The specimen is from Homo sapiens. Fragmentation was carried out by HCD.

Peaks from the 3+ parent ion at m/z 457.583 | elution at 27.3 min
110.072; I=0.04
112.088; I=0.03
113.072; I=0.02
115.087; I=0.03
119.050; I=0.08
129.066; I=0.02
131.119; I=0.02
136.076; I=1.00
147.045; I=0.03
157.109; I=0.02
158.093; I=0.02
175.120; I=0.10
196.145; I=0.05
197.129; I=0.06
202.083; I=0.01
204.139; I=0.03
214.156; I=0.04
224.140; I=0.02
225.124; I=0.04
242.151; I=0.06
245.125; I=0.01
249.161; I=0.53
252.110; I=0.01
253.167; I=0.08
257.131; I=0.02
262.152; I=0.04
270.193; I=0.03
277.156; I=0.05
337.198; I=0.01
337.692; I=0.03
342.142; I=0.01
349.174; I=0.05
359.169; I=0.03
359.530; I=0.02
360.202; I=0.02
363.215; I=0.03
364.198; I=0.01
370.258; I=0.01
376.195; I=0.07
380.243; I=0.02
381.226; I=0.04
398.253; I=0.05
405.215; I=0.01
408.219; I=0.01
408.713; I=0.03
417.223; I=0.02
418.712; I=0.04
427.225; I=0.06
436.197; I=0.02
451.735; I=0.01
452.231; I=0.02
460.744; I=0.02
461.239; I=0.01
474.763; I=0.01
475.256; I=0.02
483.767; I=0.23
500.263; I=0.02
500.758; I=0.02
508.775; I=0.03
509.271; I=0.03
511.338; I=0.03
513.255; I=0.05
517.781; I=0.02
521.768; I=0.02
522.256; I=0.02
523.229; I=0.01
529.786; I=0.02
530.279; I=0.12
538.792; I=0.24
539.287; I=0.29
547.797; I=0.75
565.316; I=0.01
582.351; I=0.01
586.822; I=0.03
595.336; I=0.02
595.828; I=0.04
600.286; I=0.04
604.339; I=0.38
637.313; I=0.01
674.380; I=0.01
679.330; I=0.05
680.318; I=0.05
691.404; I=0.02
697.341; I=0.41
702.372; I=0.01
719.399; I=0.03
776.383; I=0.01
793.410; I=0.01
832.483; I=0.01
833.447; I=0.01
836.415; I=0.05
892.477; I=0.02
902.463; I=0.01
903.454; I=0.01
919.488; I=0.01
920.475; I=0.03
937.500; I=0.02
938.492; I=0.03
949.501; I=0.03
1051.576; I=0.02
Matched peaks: 110.072 = imm. H | 112.088 = imm. R-NH3 | 136.076 = imm. Y | 157.109 = y1-H2O | 158.093 = y1-NH3 | 175.120 = y1 | 202.083 = internal NS | 214.156 = internal LQ-CO | 242.151 = internal LQ | 245.125 = y2-NH3 | 249.161 = a2 | 252.110 = internal HN | 257.131 = y4(2+) | 262.152 = y2 | 270.193 = internal IR | 277.156 = b2 | 349.174 = y6(2+) | 359.169 = y3-NH3 | 376.195 = y3 | 398.253 = internal QIR | 405.215 = b3 | 418.712 = y7-NH3(2+) | 427.225 = y7(2+) | 436.197 = internal PSHN | 474.763 = y8-H2O(2+) | 475.256 = y8-NH3(2+) | 483.767 = y8(2+) | 511.338 = internal LQIR | 513.255 = y4 | 523.229 = internal PSHNS | 538.792 = y9-H2O(2+) | 539.287 = y9-NH3(2+) | 547.797 = y9(2+) | 595.336 = y10-H2O(2+) | 595.828 = y10-NH3(2+) | 600.286 = y5 | 604.339 = y10(2+) | 679.330 = y6-H2O | 680.318 = y6-NH3 | 697.341 = y6 | 836.415 = y7-NH3 | 949.501 = y8-NH3
Possible identities: {"YLQIRPSHNSR": 0.99}
Elemental formula: C59H95N21O17; Calculated monoisotopic mass: 1369.7215 Da; Intensity explained: 78%; From protein: Centrosomal protein of 76 kDa (CEP76, Q8TAP6); Protein's organism: Homo sapiens; Observed mass: 1369.727 Da